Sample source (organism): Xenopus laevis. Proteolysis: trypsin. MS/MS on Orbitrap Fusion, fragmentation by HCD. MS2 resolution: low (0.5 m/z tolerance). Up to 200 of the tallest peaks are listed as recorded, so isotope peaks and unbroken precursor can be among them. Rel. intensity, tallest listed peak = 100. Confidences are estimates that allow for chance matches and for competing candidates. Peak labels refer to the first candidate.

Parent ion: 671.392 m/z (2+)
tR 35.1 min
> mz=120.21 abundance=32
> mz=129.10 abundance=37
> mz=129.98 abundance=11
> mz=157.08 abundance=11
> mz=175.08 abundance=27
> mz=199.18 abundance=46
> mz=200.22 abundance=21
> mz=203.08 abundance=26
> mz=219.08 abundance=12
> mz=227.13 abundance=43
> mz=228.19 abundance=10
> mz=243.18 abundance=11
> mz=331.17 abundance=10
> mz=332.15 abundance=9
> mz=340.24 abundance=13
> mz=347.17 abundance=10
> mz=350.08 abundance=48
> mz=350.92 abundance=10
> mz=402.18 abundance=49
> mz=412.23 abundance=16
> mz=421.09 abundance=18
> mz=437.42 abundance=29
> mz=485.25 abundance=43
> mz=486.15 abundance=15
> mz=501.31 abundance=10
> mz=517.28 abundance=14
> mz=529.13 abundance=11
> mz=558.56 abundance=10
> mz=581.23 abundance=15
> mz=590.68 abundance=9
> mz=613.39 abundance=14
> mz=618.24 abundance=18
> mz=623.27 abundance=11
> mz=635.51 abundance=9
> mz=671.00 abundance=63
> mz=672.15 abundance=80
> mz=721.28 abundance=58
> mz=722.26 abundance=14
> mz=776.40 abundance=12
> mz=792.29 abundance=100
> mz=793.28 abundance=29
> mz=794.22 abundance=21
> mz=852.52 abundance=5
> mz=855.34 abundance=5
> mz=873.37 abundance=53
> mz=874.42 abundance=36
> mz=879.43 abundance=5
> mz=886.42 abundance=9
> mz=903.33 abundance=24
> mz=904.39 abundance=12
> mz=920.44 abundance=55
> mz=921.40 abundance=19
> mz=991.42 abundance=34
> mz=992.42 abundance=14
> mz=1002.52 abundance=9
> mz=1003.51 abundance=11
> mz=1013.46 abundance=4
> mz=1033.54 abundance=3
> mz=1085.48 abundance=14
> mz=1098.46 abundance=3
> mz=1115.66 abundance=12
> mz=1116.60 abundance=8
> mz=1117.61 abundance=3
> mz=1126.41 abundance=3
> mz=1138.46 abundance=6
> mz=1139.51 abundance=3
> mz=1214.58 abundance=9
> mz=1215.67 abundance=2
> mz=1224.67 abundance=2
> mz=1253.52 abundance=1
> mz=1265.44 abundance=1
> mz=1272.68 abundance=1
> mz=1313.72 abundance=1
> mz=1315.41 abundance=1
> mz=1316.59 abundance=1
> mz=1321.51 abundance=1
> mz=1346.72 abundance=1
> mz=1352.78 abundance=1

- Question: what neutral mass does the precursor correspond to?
  Applying (m/z − 1.00728) × 2 yields 1340.769 Da.

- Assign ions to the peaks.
  485.25 is y5, 613.39 is y6 +K, 776.40 is y7 +Y, 873.37 is y8 +P, 437.42 is y8++, 1002.52 is y9 +E, 1115.66 is y10 +L, 558.56 is y10++, 227.13 is b2 +LL, 340.24 is b3 +L, 1138.46 is b10, 129.10 is y1-H2O, 855.34 is y8-H2O, 1098.46 is y10-NH3, 1033.54 is b9-H2O, 199.18 is a2, 486.15 is y5 13C, 874.42 is y8 13C, 1116.60 is y10 13C, 1139.51 is b10 13C

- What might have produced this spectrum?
  LLLEPYKPPSGK
Reliability: very high, 99%
Close rivals: none

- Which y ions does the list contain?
  y5, y6, y7, y8, y9 and y10.